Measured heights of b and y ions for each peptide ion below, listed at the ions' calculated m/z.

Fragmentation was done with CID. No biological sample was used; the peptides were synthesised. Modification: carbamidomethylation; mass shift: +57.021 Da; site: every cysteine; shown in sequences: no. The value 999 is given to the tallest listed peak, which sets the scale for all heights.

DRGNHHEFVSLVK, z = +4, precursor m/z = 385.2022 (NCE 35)
123.59 ... 2 <y2^2>
147.11 ... 105 <y1>
165.08 ... 1 <b3^2>
180.14 ... 17 <y3^2>
194.09 ... 2 <b5^3>
222.10 ... 9 <b4^2>
223.65 ... 113 <y4^2>
246.18 ... 176 <y2>
272.14 ... 22 <b2>
273.19 ... 51 <y5^2>
282.79 ... 36 <b7^3>
290.63 ... 20 <b5^2>
320.18 ... 13 <y8^3>
329.16 ... 40 <b3>
331.81 ... 223 <b8^3>
346.72 ... 111 <y6^2>
359.16 ... 339 <b6^2>
359.27 ... 339 <y3>
364.84 ... 169 <b9^3>
393.85 ... 120 <b10^3>
411.24 ... 22 <y7^2>
422.89 ... 18 <y11^3>
423.68 ... 225 <b7^2>
431.54 ... 43 <b11^3>
443.20 ... 37 <b4>
446.30 ... 985 <y4>
479.77 ... 46 <y8^2>
497.22 ... 999 <b8^2>
545.37 ... 96 <y5>
546.75 ... 274 <b9^2>
580.26 ... 33 <b5>
590.27 ... 132 <b10^2>
605.32 ... 6 <y10^2>
646.81 ... 53 <b11^2>
692.43 ... 5 <y6>
696.34 ... 1 <b12^2>
717.32 ... 5 <b6>
821.48 ... 1 <y7>
846.36 ... 2 <b7>

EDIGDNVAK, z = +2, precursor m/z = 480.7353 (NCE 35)
147.11 ... 98 <y1>
218.15 ... 197 <y2>
245.08 ... 71 <b2>
302.16 ... 2 <y6^2>
317.22 ... 77 <y3>
358.16 ... 35 <b3>
358.70 ... 495 <y7^2>
415.18 ... 8 <b4>
416.21 ... 5 <y8^2>
431.26 ... 296 <y4>
530.21 ... 12 <b5>
546.29 ... 212 <y5>
603.31 ... 999 <y6>
644.25 ... 2 <b6>
716.39 ... 114 <y7>
743.32 ... 8 <b7>
814.36 ... 17 <b8>
831.42 ... 8 <y8>

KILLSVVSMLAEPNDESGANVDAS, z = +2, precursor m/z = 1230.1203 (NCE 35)
355.27 ... 2 <b3>
391.18 ... 2 <y4>
468.35 ... 8 <b4>
505.23 ... 9 <y5>
555.39 ... 7 <b5>
576.26 ... 3 <y6>
633.28 ... 6 <y7>
654.45 ... 18 <b6>
691.41 ... 6 <b13^2>
720.32 ... 20 <y8>
748.43 ... 2 <b14^2>
753.52 ... 66 <b7>
840.56 ... 30 <b8>
849.36 ... 21 <y9>
942.49 ... 4 <b18^2>
964.39 ... 20 <y10>
971.60 ... 121 <b9>
978.01 ... 17 <b19^2>
1035.03 ... 28 <b20^2>
1078.43 ... 18 <y11>
1084.57 ... 328 <b21^2>
1084.68 ... 328 <b10>
1142.08 ... 35 <b22^2>
1155.72 ... 311 <b11>
1175.48 ... 999 <y12>
1177.60 ... 89 <b23^2>
1284.76 ... 933 <b12>
1304.52 ... 182 <y13>
1375.56 ... 140 <y14>
1381.81 ... 5 <b13>
1488.64 ... 100 <y15>
1495.86 ... 11 <b14>
1610.88 ... 21 <b15>
1619.69 ... 24 <y16>
1706.72 ... 64 <y17>
1739.92 ... 24 <b16>
1805.79 ... 14 <y18>
1826.96 ... 28 <b17>
1883.98 ... 4 <b18>
1904.85 ... 3 <y19>
1955.02 ... 19 <b19>
1991.89 ... 5 <y20>

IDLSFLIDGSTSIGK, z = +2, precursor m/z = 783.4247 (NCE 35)
229.12 ... 12 <b2>
317.22 ... 98 <y3>
325.18 ... 5 <y7^2>
342.20 ... 40 <b3>
404.25 ... 85 <y4>
429.23 ... 54 <b4>
439.23 ... 5 <y9^2>
505.30 ... 138 <y5>
569.31 ... 16 <y11^2>
576.30 ... 244 <b5>
592.33 ... 125 <y6>
649.35 ... 486 <y7>
669.37 ... 113 <y13^2>
689.39 ... 451 <b6>
726.88 ... 9 <y14^2>
764.38 ... 999 <y8>
802.47 ... 230 <b7>
877.46 ... 888 <y9>
917.50 ... 285 <b8>
974.52 ... 65 <b9>
990.55 ... 636 <y10>
1061.55 ... 95 <b10>
1137.61 ... 321 <y11>
1162.60 ... 44 <b11>
1224.65 ... 216 <y12>
1249.63 ... 117 <b12>
1337.73 ... 52 <y13>
1362.72 ... 265 <b13>
1419.74 ... 52 <b14>
1452.76 ... 14 <y14>

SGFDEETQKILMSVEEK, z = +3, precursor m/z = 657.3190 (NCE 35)
276.16 ... 39 <y2>
292.13 ... 79 <b3>
296.15 ... 4 <y5^2>
361.67 ... 54 <y6^2>
405.20 ... 58 <y3>
407.16 ... 108 <b4>
418.22 ... 29 <y7^2>
474.76 ... 16 <y8^2>
504.27 ... 145 <y4>
511.72 ... 255 <b9^2>
536.20 ... 60 <b5>
538.80 ... 83 <y9^2>
568.27 ... 443 <b10^2>
591.30 ... 516 <y5>
602.83 ... 81 <y10^2>
624.81 ... 758 <b11^2>
665.24 ... 59 <b6>
690.33 ... 178 <b12^2>
717.88 ... 133 <y12^2>
722.34 ... 999 <y6>
733.85 ... 89 <b13^2>
766.29 ... 26 <b7>
782.40 ... 254 <y13^2>
783.38 ... 116 <b14^2>
835.42 ... 785 <y7>
839.91 ... 803 <y14^2>
847.90 ... 75 <b15^2>
894.35 ... 130 <b8>
912.42 ... 64 <b16^2>
913.45 ... 462 <y15^2>
948.51 ... 85 <y8>
1022.44 ... 214 <b9>
1076.60 ... 12 <y9>
1135.53 ... 136 <b10>
1248.61 ... 28 <b11>
1379.65 ... 5 <b12>

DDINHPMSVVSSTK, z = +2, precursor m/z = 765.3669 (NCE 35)
248.16 ... 8 <y2>
335.19 ... 19 <y3>
344.15 ... 17 <b3>
354.20 ... 3 <y7^2>
412.17 ... 2 <b7^2>
422.22 ... 61 <y4>
458.19 ... 12 <b4>
468.25 ... 12 <y9^2>
505.22 ... 4 <b9^2>
521.29 ... 34 <y5>
536.78 ... 76 <y10^2>
554.76 ... 8 <b10^2>
593.80 ... 112 <y11^2>
595.25 ... 296 <b5>
620.36 ... 16 <y6>
641.79 ... 69 <b12^2>
650.34 ... 250 <y12^2>
692.30 ... 9 <b6>
692.31 ... 9 <b13^2>
707.85 ... 260 <y13^2>
823.34 ... 24 <b7>
838.43 ... 39 <y8>
910.37 ... 17 <b8>
935.49 ... 999 <y9>
1009.44 ... 38 <b9>
1072.55 ... 141 <y10>
1108.51 ... 100 <b10>
1186.59 ... 47 <y11>
1195.54 ... 33 <b11>
1282.57 ... 20 <b12>
1299.67 ... 3 <y12>
1383.62 ... 13 <b13>

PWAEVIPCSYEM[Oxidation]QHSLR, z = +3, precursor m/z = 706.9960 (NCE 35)
284.14 ... 126 <b2>
288.20 ... 14 <y2>
355.18 ... 59 <b3>
375.24 ... 44 <y3>
458.72 ... 19 <y7^2>
484.22 ... 83 <b4>
512.29 ... 29 <y4>
540.25 ... 22 <y8^2>
583.29 ... 125 <b5>
640.35 ... 28 <y5>
696.37 ... 165 <b6>
712.31 ... 146 <y11^2>
768.85 ... 258 <y12^2>
787.39 ... 26 <y6>
793.42 ... 13 <b7>
818.38 ... 154 <y13^2>
882.91 ... 179 <y14^2>
916.39 ... 48 <b15^2>
916.43 ... 48 <y7>
918.42 ... 999 <y15^2>
953.45 ... 17 <b8>
1011.46 ... 93 <y16^2>
1040.49 ... 8 <b9>
1079.49 ... 20 <y8>
1166.53 ... 28 <y9>
1203.55 ... 7 <b10>
1326.56 ... 7 <y10>
1332.59 ... 7 <b11>
1423.61 ... 65 <y11>

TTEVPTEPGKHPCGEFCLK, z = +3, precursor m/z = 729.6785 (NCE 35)
260.20 ... 8 <y2>
284.15 ... 31 <y4^2>
332.15 ... 553 <b3>
377.18 ... 57 <y6^2>
420.23 ... 35 <y3>
431.21 ... 530 <b4>
457.20 ... 34 <y7^2>
505.73 ... 724 <y8^2>
520.77 ... 59 <b10^2>
528.27 ... 49 <b5>
567.30 ... 89 <y4>
574.25 ... 128 <y9^2>
589.30 ... 89 <b11^2>
629.31 ... 172 <b6>
637.82 ... 99 <b12^2>
638.30 ... 99 <y10^2>
666.81 ... 318 <y11^2>
696.34 ... 300 <y5>
715.34 ... 999 <y12^2>
717.84 ... 940 <b13^2>
746.35 ... 59 <b14^2>
753.36 ... 82 <y6>
758.36 ... 157 <b7>
779.86 ... 66 <y13^2>
810.87 ... 130 <b15^2>
855.41 ... 73 <b8>
884.40 ... 102 <b16^2>
912.43 ... 35 <b9>
913.39 ... 108 <y7>
1010.44 ... 225 <y8>
1020.96 ... 91 <b18^2>
1040.53 ... 20 <b10>
1043.49 ... 54 <y18^2>
1147.50 ... 100 <y9>
1177.58 ... 94 <b11>
1274.64 ... 7 <b12>
1275.60 ... 6 <y10>
1429.67 ... 19 <y12>
1659.76 ... 2 <y14>

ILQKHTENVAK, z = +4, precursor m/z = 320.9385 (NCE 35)
109.58 ... 7 <y2^2>
147.11 ... 85 <y1>
159.11 ... 76 <y3^2>
207.47 ... 3 <b5^3>
216.13 ... 4 <y4^2>
218.15 ... 642 <y2>
227.18 ... 53 <b2>
241.15 ... 10 <b6^3>
242.17 ... 11 <b4^2>
284.16 ... 22 <b7^3>
310.70 ... 101 <b5^2>
317.22 ... 26 <y3>
331.18 ... 23 <y6^2>
352.19 ... 186 <y9^3>
355.20 ... 36 <b9^3>
355.23 ... 36 <b3>
361.22 ... 17 <b6^2>
389.89 ... 999 <y10^3>
399.71 ... 10 <y7^2>
425.74 ... 104 <b7^2>
431.26 ... 18 <y4>
463.76 ... 4 <y8^2>
482.76 ... 713 <b8^2>
483.33 ... 418 <b4>
532.30 ... 80 <b9^2>
560.30 ... 2 <y5>
661.35 ... 2 <y6>
721.44 ... 1 <b6>